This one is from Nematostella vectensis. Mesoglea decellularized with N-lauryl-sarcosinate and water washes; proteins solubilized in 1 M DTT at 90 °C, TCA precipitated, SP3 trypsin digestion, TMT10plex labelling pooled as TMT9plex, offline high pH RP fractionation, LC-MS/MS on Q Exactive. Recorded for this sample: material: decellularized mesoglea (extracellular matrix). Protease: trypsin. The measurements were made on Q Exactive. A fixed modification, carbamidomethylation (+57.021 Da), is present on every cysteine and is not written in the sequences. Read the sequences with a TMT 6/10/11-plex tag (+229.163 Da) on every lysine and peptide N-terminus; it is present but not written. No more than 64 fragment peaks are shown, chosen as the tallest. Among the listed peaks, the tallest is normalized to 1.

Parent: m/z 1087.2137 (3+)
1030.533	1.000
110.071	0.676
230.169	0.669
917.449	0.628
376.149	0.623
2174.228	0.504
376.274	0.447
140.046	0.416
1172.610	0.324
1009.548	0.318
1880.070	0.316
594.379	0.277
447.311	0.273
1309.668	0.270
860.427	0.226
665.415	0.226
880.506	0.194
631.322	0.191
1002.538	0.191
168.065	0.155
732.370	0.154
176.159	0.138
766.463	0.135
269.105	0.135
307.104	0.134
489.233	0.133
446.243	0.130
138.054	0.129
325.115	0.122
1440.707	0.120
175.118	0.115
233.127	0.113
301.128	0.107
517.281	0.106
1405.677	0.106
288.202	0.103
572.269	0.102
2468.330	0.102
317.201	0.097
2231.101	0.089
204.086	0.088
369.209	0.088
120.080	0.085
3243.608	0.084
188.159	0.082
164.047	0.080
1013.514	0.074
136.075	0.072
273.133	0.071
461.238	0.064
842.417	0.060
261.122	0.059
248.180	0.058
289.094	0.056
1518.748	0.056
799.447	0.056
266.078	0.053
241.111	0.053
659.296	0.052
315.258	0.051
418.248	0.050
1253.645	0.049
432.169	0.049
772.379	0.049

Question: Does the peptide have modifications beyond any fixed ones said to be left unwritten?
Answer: No modification to report.

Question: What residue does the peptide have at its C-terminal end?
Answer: K = lysine.

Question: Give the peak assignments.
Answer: 376.274 y1, 447.311 y2, 594.379 y3, 665.415 y4, 766.463 y5, 880.506 y6, 1009.548 y7, 1172.610 y8, 1309.668 y9, 1440.707 y10, 317.201 b1, 446.243 b2, 517.281 b3, 631.322 b4, 732.370 b5, 860.427 b6, 917.449 b7, 1030.533 b8, 1405.677 b11, 1518.748 b12, 842.417 b6-H2O, 1013.514 b8-NH3, 418.248 a2, 1002.538 a8, 233.127 internal PY-CO, 241.111 internal MH-CO, 261.122 internal PY, 269.105 internal MH, 273.133 internal HY-CO, 301.128 internal HY, 376.149 internal PYD, 432.169 internal MHY, 489.233 internal LPYD, 110.071 H immonium, 120.080 F immonium, 136.075 Y immonium, 230.169 whole tag

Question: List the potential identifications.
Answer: {"SEANTQGLPYDLTSIMHYENTAFAK": 0.99}

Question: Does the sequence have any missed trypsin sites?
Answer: The peptide contains none.

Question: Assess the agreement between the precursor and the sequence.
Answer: Computed m/z 1087.2164, giving -2.5 ppm error.

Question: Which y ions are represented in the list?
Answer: y1, y2, y3, y4, y5, y6, y7, y8, y9 and y10.

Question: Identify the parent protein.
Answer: Metalloendopeptidase (NEMVEDRAFT_v1g98917, A7RZN5), residues 118 to 142.